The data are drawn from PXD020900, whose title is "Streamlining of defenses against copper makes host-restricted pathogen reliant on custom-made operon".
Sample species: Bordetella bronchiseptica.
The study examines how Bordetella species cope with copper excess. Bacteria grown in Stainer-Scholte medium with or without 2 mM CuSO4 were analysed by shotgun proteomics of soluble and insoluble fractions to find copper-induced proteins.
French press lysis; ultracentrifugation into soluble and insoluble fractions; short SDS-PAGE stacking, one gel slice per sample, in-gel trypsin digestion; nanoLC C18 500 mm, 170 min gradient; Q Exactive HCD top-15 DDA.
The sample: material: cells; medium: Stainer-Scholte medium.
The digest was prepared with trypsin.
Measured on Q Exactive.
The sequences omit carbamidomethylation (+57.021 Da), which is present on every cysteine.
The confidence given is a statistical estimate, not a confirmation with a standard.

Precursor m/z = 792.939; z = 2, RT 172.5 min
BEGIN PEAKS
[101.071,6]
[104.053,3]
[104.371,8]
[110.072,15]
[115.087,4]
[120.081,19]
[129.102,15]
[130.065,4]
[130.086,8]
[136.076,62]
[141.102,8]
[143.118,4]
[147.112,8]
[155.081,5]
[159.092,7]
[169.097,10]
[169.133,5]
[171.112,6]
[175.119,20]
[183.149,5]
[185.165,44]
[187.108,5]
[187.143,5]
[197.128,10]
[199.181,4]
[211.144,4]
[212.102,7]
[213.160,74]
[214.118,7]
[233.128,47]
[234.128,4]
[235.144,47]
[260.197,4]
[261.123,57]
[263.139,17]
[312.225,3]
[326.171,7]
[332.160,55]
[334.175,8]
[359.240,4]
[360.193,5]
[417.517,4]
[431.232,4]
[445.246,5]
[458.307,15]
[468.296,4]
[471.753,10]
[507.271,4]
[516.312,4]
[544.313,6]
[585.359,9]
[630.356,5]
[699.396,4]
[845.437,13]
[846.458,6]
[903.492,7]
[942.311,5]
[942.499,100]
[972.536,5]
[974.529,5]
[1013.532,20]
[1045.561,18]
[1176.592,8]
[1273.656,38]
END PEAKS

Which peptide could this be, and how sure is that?
IVVPYAPGGTGDVIAR, 99%

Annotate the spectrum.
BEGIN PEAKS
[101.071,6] none
[104.053,3] none
[104.371,8] none
[110.072,15] none
[115.087,4] none
[120.081,19] none
[129.102,15] none
[130.065,4] none
[130.086,8] none
[136.076,62] Imm-Y
[141.102,8] int(AP-28)
[143.118,4] none
[147.112,8] none
[155.081,5] int(PG)
[159.092,7] none
[169.097,10] int(AP)
[169.133,5] int(VP-28)
[171.112,6] none
[175.119,20] y1
[183.149,5] none
[185.165,44] a2
[187.108,5] none
[187.143,5] none
[197.128,10] int(VP)
[199.181,4] none
[211.144,4] none
[212.102,7] int(PGG)
[213.160,74] b2
[214.118,7] none
[233.128,47] int(PY-28)
[234.128,4] none
[235.144,47] none
[260.197,4] none
[261.123,57] int(PY)
[263.139,17] none
[312.225,3] b3
[326.171,7] none
[332.160,55] int(PYA)
[334.175,8] none
[359.240,4] y3
[360.193,5] int(VPY)
[417.517,4] none
[431.232,4] none
[445.246,5] none
[458.307,15] y4
[468.296,4] none
[471.753,10] y10(2+)
[507.271,4] y11(2+)
[516.312,4] none
[544.313,6] none
[585.359,9] none
[630.356,5] y6
[699.396,4] none
[845.437,13] none
[846.458,6] none
[903.492,7] none
[942.311,5] none
[942.499,100] y10
[972.536,5] none
[974.529,5] none
[1013.532,20] y11
[1045.561,18] none
[1176.592,8] y12
[1273.656,38] y13
END PEAKS

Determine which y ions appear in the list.
y1, y3, y4, y6, y10, y11, y12 and y13.

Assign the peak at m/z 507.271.
The signal at m/z 507.271 corresponds to y11(2+), namely the last 11 residues (APGGTGDVIAR), charge 2+.

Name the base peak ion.
m/z 942.499 is labelled y10, which refers to the last 10 residues (PGGTGDVIAR), charge 1+.

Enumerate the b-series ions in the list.
b2 and b3.